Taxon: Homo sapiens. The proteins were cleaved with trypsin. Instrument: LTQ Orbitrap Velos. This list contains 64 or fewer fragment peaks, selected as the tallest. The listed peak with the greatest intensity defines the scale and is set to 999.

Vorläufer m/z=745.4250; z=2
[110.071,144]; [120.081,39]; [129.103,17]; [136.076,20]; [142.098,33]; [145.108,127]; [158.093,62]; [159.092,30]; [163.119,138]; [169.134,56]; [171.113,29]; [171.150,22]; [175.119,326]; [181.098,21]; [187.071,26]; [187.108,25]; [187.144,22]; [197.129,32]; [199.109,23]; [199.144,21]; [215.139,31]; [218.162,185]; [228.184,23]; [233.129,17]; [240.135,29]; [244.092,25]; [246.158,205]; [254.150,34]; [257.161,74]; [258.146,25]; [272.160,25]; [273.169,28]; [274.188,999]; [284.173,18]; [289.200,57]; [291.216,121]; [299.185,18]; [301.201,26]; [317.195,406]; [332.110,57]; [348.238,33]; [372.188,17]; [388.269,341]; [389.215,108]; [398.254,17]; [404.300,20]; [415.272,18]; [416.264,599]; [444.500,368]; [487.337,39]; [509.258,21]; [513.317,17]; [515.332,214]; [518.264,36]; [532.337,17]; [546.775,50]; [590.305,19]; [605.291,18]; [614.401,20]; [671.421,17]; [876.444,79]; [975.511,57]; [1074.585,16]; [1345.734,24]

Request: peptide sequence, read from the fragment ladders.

Precursor neutral mass is 1488.835 Da (m/z 745.4250, charge state 2+).

y ions in order from the C-terminus, measured from water plus a proton (19.018):
y1 175.119: +156.101 = R
y2 274.188: +99.069 = V
y3 389.215: +115.027 = D
y5 605.291: +216.076 = a gap (could be D + T, or E + S, in either order)
y? 876.444: +271.153 = a stretch that the mass alone does not identify
y? 975.511: +99.067 = V
y? 1074.585: +99.074 = V
From the final y ion to the whole peptide (MH+): 415.26 = a stretch that the mass alone does not identify

Here is the b series, read from the N-terminus and starting from a proton (1.007):
b1 246.158: +245.151 = T with the terminal +144.10
b2 317.195: +71.037 = A
b3 416.264: +99.069 = V
b4 515.332: +99.068 = V
b5 614.401: +99.069 = V
b6 671.421: +57.020 = G

Between the cleavages of b 671.421 and y 605.291, by the precursor mass: 214.14 = a gap (could be L/I + T, in either order)

What the steps support is (itraq4)-TAVVVG<gap 214.14><gap 216.076>DVR; they leave the rest open.

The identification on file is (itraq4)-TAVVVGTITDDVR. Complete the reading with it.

TI weighs 214.132, for the gap of 214.14.
TD weighs 216.075, for the gap of 216.076.
Its calculated mass is 1488.827 Da, and the precursor gives 1488.835.

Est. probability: 0.99
Peak assignments: 274.188 = y2; 416.264 = b3; 317.195 = b2; 388.269 = a3; 175.119 = y1; 515.332 = b4; 246.158 = b1; 218.162 = a1; 145.108 = intact tag; 389.215 = y3; 876.444 = y8; 257.161 = y2-NH3; 158.093 = y1-NH3; 289.200 = a2; 975.511 = y9; 332.110 = int(TDD); 487.337 = a4; 254.150 = int(GTI-H2O); 197.129 = int(TI-H2O); 215.139 = int(TI); 171.113 = int(AV); 240.135 = int(VGT-H2O); 272.160 = int(GTI); 258.146 = int(VGT); 187.144 = int(TI-CO); 171.150 = int(VV-CO); 199.144 = int(VV); 614.401 = b5; 605.291 = y5; 299.185 = b2-H2O; 372.188 = y3-NH3; 671.421 = b6; 398.254 = b3-H2O; 1074.585 = y10